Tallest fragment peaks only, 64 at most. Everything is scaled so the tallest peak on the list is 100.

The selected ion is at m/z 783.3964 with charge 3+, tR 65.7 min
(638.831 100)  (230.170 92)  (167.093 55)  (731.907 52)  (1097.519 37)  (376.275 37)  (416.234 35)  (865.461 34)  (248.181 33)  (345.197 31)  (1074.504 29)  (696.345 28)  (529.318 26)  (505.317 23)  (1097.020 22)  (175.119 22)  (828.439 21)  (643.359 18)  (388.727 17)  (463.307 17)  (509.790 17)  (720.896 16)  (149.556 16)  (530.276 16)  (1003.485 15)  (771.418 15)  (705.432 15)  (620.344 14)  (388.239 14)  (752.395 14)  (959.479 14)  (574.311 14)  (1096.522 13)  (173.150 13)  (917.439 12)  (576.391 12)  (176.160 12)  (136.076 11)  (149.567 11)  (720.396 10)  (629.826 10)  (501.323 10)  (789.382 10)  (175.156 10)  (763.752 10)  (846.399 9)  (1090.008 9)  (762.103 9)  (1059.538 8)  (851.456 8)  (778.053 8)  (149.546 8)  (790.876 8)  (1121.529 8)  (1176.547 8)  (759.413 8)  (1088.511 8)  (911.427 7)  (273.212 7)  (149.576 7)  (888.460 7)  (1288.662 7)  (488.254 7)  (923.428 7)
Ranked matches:
* (+229.16)-EEATEGASATLH(+57.02)C(+57.02)ELSK(+229.16) (prob. 0.90)
PTMs: a TMT 6/10/11-plex tag on the N-terminus, carbamidomethylation on H12, carbamidomethylation on C13 and a TMT 6/10/11-plex tag on K17
Calculated monoisotopic mass: 2347.1731 Da
Backbone bonds with an ion: 11 of 16
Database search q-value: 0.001
Observed mass: 2347.167 Da
Peak labels:
(638.831 100) [n/a]  (230.170 92) [cleaved tag]  (167.093 55) [n/a]  (731.907 52) [n/a]  (1097.519 37) [n/a]  (376.275 37) [y1]  (416.234 35) [n/a]  (865.461 34) [y5]  (248.181 33) [n/a]  (345.197 31) [n/a]  (1074.504 29) [n/a]  (696.345 28) [n/a]  (529.318 26) [n/a]  (505.317 23) [n/a]  (1097.020 22) [n/a]  (175.119 22) [n/a]  (828.439 21) [n/a]  (643.359 18) [n/a]  (388.727 17) [n/a]  (463.307 17) [y2]  (509.790 17) [n/a]  (720.896 16) [n/a]  (149.556 16) [n/a]  (530.276 16) [y6++]  (1003.485 15) [n/a]  (771.418 15) [n/a]  (705.432 15) [y4]  (620.344 14) [n/a]  (388.239 14) [n/a]  (752.395 14) [n/a]  (959.479 14) [n/a]  (574.311 14) [n/a]  (1096.522 13) [n/a]  (173.150 13) [n/a]  (917.439 12) [b7]  (576.391 12) [y3]  (176.160 12) [n/a]  (136.076 11) [n/a]  (149.567 11) [n/a]  (720.396 10) [n/a]  (629.826 10) [n/a]  (501.323 10) [n/a]  (789.382 10) [b5]  (175.156 10) [n/a]  (763.752 10) [n/a]  (846.399 9) [b6]  (1090.008 9) [n/a]  (762.103 9) [n/a]  (1059.538 8) [y6]  (851.456 8) [n/a]  (778.053 8) [n/a]  (149.546 8) [n/a]  (790.876 8) [n/a]  (1121.529 8) [n/a]  (1176.547 8) [b10]  (759.413 8) [n/a]  (1088.511 8) [n/a]  (911.427 7) [n/a]  (273.212 7) [n/a]  (149.576 7) [n/a]  (888.460 7) [n/a]  (1288.662 7) [n/a]  (488.254 7) [b2]  (923.428 7) [n/a]

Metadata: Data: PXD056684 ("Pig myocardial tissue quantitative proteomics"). The sample comes from Sus scrofa domesticus. The sample: strain: Large White; material: myocardial tissue. Digested with trypsin. Spectra from Orbitrap Fusion, fragmentation method HCD.